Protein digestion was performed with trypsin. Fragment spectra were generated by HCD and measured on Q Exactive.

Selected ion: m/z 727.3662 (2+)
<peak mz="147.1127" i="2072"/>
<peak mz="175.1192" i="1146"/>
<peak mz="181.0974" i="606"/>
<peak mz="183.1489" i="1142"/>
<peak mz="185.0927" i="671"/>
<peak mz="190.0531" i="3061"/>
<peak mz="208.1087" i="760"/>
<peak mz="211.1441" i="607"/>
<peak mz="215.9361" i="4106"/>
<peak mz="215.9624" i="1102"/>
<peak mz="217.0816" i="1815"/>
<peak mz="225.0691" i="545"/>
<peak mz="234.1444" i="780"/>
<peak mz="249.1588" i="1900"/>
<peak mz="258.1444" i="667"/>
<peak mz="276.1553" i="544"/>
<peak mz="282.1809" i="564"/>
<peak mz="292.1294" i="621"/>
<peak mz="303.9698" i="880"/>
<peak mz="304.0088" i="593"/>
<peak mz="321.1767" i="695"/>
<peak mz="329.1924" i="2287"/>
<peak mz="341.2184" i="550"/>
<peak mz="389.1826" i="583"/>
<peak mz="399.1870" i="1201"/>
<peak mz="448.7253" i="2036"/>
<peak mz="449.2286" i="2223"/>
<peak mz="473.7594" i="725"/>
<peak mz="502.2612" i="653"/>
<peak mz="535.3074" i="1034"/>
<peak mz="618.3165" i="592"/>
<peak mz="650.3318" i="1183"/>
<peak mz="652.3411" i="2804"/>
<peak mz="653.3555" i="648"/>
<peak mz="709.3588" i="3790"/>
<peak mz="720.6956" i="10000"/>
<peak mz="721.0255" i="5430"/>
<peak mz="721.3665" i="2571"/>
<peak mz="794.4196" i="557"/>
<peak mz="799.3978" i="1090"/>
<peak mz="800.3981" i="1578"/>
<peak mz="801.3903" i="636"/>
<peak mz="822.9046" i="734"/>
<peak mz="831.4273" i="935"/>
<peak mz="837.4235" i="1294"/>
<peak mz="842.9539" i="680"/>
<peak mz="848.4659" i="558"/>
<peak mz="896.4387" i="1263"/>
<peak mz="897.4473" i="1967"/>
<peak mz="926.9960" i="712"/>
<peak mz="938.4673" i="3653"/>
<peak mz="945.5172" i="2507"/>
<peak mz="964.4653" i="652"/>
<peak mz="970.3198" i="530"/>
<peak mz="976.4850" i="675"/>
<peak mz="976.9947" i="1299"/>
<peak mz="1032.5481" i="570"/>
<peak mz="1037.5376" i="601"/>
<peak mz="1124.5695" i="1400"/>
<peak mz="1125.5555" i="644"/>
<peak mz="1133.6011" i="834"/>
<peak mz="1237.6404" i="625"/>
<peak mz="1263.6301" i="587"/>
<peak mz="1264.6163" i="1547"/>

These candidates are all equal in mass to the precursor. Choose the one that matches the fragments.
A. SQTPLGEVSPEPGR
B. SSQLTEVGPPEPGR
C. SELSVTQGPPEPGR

Option C: SELSVTQGPPEPGR. b and y ions that find a matching peak: 3 for A, 5 for B and 10 for C.

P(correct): 99%
Matched peaks: 709.3588 = y7, 938.4673 = y9, 652.3411 = y6, 329.1924 = y3, 217.0816 = b2, 1124.5695 = y11, 837.4235 = y8, 399.1870 = b4-H2O, 175.1192 = y1, 1237.6404 = y12, 1037.5376 = y10